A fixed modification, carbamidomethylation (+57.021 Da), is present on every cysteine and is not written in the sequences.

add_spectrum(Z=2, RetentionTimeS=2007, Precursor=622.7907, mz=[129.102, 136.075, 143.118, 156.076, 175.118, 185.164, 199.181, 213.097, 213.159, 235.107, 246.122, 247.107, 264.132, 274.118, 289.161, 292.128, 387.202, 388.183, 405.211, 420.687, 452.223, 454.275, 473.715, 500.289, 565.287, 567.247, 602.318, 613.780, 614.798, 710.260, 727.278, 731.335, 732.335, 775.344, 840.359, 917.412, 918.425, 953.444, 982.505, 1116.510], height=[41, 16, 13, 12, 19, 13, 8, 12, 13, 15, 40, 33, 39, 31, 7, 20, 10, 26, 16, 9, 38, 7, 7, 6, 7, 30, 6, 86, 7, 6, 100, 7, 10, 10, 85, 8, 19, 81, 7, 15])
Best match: QYLLCDYNR, probability 0.99
PTMs: only the fixed ones
Molecular formula: C54H81N15O17S
Mass error: +1.0 ppm
Source protein: F-actin-capping protein subunit beta (cap-2, P34686)
Organism: Caenorhabditis elegans
Residues the ladder does not order: none
Labelled peaks:
y(1): 175.118
y(2): 289.161
y(3): 452.223
y(4): 567.247
y(5): 727.278
y(6): 840.359
y(6)(2+): 420.687
y(7): 953.444
y(8): 1116.510
b(2): 292.128
b(3): 405.211
y(5)-NH3: 710.260
b(2)-H2O: 274.118
b(3)-H2O: 387.202
b(3)-NH3: 388.183
b(4)-H2O: 500.289
b(6)-H2O: 775.344
a(2): 264.132
parent-H2O(2+): 613.780
imm. Y: 136.075

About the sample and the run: The specimen is from Caenorhabditis elegans. Embryo extracts incubated with GFP-Trap beads, washed, boiled in SDS buffer, SDS-PAGE and in-gel digestion; nanoLC (C18, 73-min gradient) on Orbitrap Exploris 480 with FAIMS Pro (CV -45/-65), DDA, label-free quantification. Sample details: material: embryos; treatment: heat stress (26 °C); extract: GFP-Trap immunoprecipitation. Proteins were subjected to digestion with trypsin. Mass spectrometer: Orbitrap Exploris 480. Fragmentation method: HCD.